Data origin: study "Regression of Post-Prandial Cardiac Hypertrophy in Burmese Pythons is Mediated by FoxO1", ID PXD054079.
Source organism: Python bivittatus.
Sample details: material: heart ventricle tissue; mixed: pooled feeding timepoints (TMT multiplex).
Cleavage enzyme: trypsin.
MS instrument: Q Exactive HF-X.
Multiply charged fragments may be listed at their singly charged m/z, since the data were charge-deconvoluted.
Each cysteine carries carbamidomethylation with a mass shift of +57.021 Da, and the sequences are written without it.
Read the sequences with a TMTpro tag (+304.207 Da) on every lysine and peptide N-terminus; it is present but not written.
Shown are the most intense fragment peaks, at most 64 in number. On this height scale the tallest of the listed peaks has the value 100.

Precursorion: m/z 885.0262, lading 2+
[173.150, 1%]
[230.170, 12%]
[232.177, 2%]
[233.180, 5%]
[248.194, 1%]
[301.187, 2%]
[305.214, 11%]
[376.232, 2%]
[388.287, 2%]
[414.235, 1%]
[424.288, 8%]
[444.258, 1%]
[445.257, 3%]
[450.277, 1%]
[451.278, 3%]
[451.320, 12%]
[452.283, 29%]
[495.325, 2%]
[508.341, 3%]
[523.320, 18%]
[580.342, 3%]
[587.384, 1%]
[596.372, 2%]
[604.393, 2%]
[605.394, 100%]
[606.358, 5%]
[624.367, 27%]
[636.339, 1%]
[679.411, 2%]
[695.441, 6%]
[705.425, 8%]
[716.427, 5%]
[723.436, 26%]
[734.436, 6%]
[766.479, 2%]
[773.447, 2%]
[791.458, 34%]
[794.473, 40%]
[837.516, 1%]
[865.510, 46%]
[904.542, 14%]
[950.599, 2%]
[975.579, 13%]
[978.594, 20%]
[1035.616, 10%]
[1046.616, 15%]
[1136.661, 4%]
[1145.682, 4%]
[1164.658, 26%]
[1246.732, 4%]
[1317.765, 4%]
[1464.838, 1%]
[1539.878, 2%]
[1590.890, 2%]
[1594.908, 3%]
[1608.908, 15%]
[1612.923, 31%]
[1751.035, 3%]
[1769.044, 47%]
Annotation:
ion	m/z
y1 +K	451.320
y2 +G	508.341
y3 +P	605.394
y4 +E	734.436
y5 +G	791.458
y6 +I	904.542
y7 +A	975.579
y8 +A	1046.616
y9 +V	1145.682
y10 +T	1246.732
y11 +A	1317.765
b1 +F	452.283
b2 +A	523.320
b3 +T	624.367
b4 +V	723.436
b5 +A	794.473
b6 +A	865.510
b7 +I	978.594
b8 +G	1035.616
b9 +E	1164.658
y3-H2O	587.384
y4-H2O	716.427
y5-H2O	773.447
y6-NH3++	444.258
b3-H2O	606.358
b4-H2O	705.425
a1	424.288
a2	495.325
a3	596.372
a4	695.441
a5	766.479
a6	837.516
a7	950.599
a9	1136.661
prec	1769.044
cleaved tag	305.214
Suggested sequence: FATVAAIGEPGK, probability 0.99
Modifications: only the fixed ones
Elemental formula: C69[13C]14H135N15[15N]4O22
Calculated monoisotopic mass: 1768.0380 Da
Matched intensity: 85%
Cleavages seen: 11 of 11
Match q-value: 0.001
Order not fixed by the main ion series: none